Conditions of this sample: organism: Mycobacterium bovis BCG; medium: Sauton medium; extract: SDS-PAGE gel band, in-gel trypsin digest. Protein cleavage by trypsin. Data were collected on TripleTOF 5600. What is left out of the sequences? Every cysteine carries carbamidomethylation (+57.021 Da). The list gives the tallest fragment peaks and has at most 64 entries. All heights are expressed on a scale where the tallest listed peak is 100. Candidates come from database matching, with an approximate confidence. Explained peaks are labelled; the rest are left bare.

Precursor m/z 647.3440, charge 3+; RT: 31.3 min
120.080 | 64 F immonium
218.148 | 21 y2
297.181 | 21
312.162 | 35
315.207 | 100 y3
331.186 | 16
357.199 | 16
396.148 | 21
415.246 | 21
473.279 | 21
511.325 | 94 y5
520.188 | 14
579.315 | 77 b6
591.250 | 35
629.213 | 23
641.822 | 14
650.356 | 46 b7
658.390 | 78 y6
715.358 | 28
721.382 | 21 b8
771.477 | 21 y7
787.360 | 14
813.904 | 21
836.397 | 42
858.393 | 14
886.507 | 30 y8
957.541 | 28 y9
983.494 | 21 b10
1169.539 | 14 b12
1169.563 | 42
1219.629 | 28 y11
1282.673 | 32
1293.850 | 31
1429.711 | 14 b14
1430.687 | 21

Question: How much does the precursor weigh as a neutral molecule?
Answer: Applying (m/z − 1.00728) × 3 yields 1939.010 Da.

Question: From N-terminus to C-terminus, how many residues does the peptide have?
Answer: Residue count: 19.

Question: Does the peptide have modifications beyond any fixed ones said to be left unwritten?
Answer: No modification to report.

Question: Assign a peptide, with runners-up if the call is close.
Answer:
- PVDPAVAADFADLFPVPAK [0.99]